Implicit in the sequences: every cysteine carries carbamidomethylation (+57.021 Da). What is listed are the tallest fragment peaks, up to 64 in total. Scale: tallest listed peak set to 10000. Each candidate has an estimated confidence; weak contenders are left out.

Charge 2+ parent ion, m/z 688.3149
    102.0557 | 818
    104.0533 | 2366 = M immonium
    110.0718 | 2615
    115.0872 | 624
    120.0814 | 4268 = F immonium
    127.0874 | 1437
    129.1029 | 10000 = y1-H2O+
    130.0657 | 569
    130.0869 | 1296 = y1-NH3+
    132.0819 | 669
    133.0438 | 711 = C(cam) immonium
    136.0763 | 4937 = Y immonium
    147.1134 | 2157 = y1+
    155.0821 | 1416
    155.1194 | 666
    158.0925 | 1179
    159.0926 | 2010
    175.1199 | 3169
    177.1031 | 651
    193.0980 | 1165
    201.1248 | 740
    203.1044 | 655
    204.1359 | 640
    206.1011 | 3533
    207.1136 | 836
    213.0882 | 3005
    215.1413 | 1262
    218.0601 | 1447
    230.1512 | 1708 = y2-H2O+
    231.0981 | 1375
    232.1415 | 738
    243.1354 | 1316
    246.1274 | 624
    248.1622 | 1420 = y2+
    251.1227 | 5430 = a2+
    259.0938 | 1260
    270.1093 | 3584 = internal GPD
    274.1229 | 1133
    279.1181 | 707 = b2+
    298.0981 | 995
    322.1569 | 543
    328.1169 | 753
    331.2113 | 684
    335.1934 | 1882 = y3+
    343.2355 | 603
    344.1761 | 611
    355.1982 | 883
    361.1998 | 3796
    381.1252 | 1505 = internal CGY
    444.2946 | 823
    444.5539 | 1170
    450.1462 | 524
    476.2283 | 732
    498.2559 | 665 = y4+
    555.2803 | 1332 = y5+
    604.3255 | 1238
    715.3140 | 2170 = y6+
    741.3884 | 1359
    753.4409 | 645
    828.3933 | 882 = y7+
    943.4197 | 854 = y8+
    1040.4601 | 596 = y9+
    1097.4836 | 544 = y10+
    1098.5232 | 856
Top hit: MFGPDICGYSTK
ID confidence: confident
PTMs: only the fixed ones | Molecular formula: C60H90N14O19S2 | Bond coverage: 10 of 11 | Neutral mass: 1374.615 Da | Peptide ends: one end was not made by the enzyme | Residues whose order the peaks leave open: M1-F2

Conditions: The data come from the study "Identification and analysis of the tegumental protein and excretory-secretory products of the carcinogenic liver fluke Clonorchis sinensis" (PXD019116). Species listed for the study: Rattus norvegicus and Clonorchis sinensis. Proteome characterisation of adult Clonorchis sinensis liver flukes, a carcinogenic parasite, to find excretory-secretory products, tegument proteins and outer surface proteins. Three fractions were each analysed once: 6-h culture supernatant, sequentially extracted tegument, and surface-biotinylated proteins purified by streptavidin. Experimental condition: time: adult stage. Cleaved with trypsin. Which instrument? LTQ Orbitrap Elite.